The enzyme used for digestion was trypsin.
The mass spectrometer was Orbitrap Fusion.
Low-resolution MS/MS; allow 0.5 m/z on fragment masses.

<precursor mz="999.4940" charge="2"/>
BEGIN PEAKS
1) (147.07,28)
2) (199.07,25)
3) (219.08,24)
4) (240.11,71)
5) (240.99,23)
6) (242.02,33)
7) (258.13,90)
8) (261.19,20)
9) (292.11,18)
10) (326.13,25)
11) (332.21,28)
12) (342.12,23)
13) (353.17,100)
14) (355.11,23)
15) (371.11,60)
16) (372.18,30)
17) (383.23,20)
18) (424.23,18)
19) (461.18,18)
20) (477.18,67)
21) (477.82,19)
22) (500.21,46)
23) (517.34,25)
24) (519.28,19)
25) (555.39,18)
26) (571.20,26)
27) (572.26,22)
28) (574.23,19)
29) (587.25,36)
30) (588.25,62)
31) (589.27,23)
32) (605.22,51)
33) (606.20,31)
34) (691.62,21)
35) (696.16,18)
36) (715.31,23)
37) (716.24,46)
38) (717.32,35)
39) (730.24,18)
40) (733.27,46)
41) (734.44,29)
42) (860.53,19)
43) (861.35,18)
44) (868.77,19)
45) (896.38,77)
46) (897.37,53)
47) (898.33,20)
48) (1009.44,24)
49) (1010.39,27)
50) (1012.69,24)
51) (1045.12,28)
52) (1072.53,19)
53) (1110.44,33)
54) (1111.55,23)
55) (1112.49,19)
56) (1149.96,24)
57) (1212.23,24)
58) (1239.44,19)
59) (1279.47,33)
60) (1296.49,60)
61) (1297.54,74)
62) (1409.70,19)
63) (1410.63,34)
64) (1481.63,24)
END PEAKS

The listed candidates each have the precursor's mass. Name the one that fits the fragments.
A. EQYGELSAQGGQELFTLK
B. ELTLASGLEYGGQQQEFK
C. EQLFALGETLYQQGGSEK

Option C.

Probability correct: 0.99
Assignments: 147.07 -> y1 | 240.11 -> b2-H2O | 258.13 -> b2 | 353.17 -> b3-H2O | 371.11 -> b3 | 477.18 -> y5 | 500.21 -> b4-H2O | 571.20 -> b5-H2O | 587.25 -> y6-H2O | 588.25 -> y6-NH3 | 589.27 -> b5 | 605.22 -> y6 | 715.31 -> y7-H2O | 716.24 -> y7-NH3 | 733.27 -> y7 | 734.44 -> y7 M+1 | 896.38 -> y8 | 897.37 -> y8 M+1 | 1009.44 -> y9 | 1110.44 -> y10 | 1111.55 -> y10 M+1 | 1239.44 -> y11 | 1279.47 -> y12-NH3 | 1296.49 -> y12 | 1409.70 -> y13